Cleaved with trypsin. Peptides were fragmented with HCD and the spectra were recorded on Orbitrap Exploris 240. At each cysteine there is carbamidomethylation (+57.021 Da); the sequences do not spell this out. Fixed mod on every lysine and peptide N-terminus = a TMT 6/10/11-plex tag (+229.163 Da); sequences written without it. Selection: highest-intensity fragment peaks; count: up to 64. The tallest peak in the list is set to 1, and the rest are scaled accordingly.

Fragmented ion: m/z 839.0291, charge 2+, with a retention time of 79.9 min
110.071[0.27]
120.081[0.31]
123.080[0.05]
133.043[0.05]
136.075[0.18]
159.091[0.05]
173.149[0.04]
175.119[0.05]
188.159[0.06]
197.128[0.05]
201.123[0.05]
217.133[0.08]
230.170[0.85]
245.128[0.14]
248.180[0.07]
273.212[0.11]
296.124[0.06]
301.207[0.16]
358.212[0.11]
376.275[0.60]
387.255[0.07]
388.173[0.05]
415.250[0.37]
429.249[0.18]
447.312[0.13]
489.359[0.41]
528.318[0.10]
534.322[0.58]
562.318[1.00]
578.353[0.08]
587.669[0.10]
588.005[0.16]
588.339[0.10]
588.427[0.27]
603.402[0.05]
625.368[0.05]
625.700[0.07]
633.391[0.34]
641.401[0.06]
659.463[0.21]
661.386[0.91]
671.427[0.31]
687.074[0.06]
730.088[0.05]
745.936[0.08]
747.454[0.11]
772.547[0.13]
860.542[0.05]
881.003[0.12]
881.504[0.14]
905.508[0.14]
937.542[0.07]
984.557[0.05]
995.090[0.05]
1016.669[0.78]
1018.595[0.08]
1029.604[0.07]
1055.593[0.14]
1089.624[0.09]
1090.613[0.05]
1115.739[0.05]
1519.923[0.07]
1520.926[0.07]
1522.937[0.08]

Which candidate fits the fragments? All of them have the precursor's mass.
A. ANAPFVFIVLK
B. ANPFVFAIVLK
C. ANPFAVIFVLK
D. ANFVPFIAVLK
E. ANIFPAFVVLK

ANFVPFIAVLK, labeled D.

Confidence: high
Identified fragments:
- 376.275: y1
- 489.359: y2
- 588.427: y3
- 659.463: y4
- 772.547: y5
- 1016.669: y7
- 1115.739: y8
- 301.207: b1
- 415.250: b2
- 562.318: b3
- 661.386: b4
- 905.508: b6
- 1018.595: b7
- 1089.624: b8
- 273.212: a1
- 387.255: a2
- 534.322: a3
- 633.391: a4
- 197.128: internal VP
- 217.133: internal PF-CO
- 245.128: internal PF
- 358.212: internal PFI
- 429.249: internal PFIA
- 528.318: internal PFIAV
- 641.401: internal PFIAVL
- 120.081: immonium F
- 230.170: cleaved tag